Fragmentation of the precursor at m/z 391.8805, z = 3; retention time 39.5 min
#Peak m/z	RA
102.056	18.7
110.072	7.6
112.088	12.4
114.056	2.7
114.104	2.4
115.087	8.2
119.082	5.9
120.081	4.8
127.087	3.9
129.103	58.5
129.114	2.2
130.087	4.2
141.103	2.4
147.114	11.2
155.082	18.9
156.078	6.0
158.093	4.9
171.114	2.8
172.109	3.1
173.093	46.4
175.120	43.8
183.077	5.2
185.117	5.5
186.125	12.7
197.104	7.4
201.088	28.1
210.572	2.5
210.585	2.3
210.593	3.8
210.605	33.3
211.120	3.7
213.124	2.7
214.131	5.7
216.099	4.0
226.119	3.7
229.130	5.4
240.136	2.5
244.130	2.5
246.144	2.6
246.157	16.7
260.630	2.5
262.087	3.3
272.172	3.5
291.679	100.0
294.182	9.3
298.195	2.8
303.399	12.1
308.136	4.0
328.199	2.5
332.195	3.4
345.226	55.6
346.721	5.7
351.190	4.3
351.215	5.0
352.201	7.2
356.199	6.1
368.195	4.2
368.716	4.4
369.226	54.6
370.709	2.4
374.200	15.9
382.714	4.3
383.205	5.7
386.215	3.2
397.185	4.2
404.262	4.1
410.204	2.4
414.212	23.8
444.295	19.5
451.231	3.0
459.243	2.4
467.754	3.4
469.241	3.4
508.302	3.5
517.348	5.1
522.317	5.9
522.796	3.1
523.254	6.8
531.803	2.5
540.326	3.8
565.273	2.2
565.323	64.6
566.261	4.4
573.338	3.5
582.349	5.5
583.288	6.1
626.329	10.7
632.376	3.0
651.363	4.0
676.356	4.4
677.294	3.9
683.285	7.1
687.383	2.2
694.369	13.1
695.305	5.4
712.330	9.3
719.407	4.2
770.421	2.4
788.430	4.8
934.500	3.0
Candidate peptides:
* EAGKTNEVVAR, probability 0.99
Mods: none
Calculated monoisotopic mass: 1172.6149 Da
Mass error: +4.0 ppm
Share of listed intensity explained: 30%
Stretches of unproven order: G3-K4
Assigned peaks: 345.226 is y(3), 173.093 is a(2), 175.120 is y(1), 201.088 is b(2), 444.295 is y(4), 102.056 is a(1), 246.157 is y(2), 112.088 is immonium R-17, 712.330 is b(7)-18, 583.288 is b(6)-18, 229.130 is y(2)-17, 183.077 is b(2)-18, 158.093 is y(1)-17, 788.430 is y(7), 368.195 is b(4)-18, 573.338 is y(5), 469.241 is b(5)-18, 522.796 is y(10)^2+, 328.199 is y(3)-17, 244.130 is b(5)^2+, 770.421 is y(7)-18, 687.383 is y(6), 129.114 is immonium R
Probable second peptide in the scan: IKTNSDLTRK [z=3] - 147.114 is y(1), 404.262 is y(3), 517.348 is y(4), 632.376 is y(5), 719.407 is y(6), 934.500 is y(8)

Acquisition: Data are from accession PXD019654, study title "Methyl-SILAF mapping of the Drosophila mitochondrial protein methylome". Organism of origin: Drosophila melanogaster. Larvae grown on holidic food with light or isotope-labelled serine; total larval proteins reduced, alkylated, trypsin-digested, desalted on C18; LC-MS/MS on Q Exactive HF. The proteins had been digested by trypsin. Fragmentation technique: HCD.